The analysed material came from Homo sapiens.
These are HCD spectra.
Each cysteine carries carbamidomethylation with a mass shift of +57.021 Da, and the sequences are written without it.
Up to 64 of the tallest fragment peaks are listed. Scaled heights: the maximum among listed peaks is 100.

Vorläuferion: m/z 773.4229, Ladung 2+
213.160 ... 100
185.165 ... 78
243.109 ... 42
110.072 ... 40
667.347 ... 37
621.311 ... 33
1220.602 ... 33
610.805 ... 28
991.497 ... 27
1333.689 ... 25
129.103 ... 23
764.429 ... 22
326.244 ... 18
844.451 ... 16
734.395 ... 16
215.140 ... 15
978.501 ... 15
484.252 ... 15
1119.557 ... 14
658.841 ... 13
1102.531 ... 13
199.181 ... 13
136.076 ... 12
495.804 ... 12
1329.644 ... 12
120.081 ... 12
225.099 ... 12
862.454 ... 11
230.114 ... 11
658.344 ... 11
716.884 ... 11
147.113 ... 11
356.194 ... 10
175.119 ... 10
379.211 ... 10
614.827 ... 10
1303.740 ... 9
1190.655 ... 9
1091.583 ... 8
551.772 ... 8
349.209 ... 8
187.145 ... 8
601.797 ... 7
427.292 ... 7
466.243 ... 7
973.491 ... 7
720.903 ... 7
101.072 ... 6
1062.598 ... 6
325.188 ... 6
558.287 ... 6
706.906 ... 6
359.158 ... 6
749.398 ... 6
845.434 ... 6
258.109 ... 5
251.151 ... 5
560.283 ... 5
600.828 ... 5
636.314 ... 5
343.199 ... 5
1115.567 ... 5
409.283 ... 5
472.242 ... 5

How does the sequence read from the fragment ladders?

With a charge of 2+, the precursor at m/z 773.4229 amounts to 1544.831 Da as a neutral molecule.

From a start of water plus a proton (19.018), the y ions read from the C-terminal end:
y2 243.109: +224.091 = a gap consistent with H + S
y3 356.194: +113.085 = L/I
y4 484.252: +128.058 = Q
y5 621.311: +137.059 = H
y6 734.395: +113.084 = L/I
y7 862.454: +128.059 = Q
y8 991.497: +129.043 = E
y9 1119.557: +128.060 = Q
y10 1220.602: +101.045 = T
y11 1333.689: +113.087 = L/I
The last y ion falls 212.15 short of MH+, which corresponds to a gap consistent with L/I + V

The b series goes from the N-terminus, and its starting value is a proton (1.007):
b2 213.160: +212.153 = a gap consistent with L/I + V
b3 326.244: +113.084 = L/I
b4 427.292: +101.048 = T
b 1062.598: +635.306 = a gap of unknown composition
b 1190.655: +128.057 = Q
b 1303.740: +113.085 = L/I
Step from the last b ion to MH+ less water: 224.09 = a gap consistent with H + S

Combined: [212.153]LTQEQLHQL[224.091]. These steps give only the mass of each gap. Mass does not tell L from I, so L stands for either.

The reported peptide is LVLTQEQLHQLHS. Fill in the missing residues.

212.153 Da is LV, whose residues add up to 212.152.
224.091 Da is HS, whose residues add up to 224.091.
Calculated mass 1544.831 Da; observed 1544.831 Da.

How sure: 0.99
Peak assignments: 243.109 y(2)+ | 356.194 y(3)+ | 484.252 y(4)+ | 621.311 y(5)+ | 734.395 y(6)+ | 862.454 y(7)+ | 991.497 y(8)+ | 1119.557 y(9)+ | 560.283 y(9)++ | 1220.602 y(10)+ | 610.805 y(10)++ | 1333.689 y(11)+ | 667.347 y(11)++ | 716.884 y(12)++ | 213.160 b(2)+ | 326.244 b(3)+ | 427.292 b(4)+ | 1062.598 b(9)+ | 1190.655 b(10)+ | 1303.740 b(11)+ | 720.903 b(12)++ | 225.099 y(2)-H2O+ | 466.243 y(4)-H2O+ | 844.451 y(7)-H2O+ | 845.434 y(7)-NH3+ | 973.491 y(8)-H2O+ | 1102.531 y(9)-NH3+ | 551.772 y(9)-NH3++ | 601.797 y(10)-H2O++ | 658.344 y(11)-H2O++ | 658.841 y(11)-NH3++ | 409.283 b(4)-H2O+ | 185.165 a(2)+ | 187.145 int(LT-CO) | 215.140 int(LT) | 230.114 int(TQ) | 251.151 int(LH) | 258.109 int(QE) | 325.188 int(LTQ-H2O) | 343.199 int(LTQ) | 359.158 int(TQE) | 379.211 int(QLH) | 472.242 int(LTQE) | 101.072 imm Q | 110.072 imm H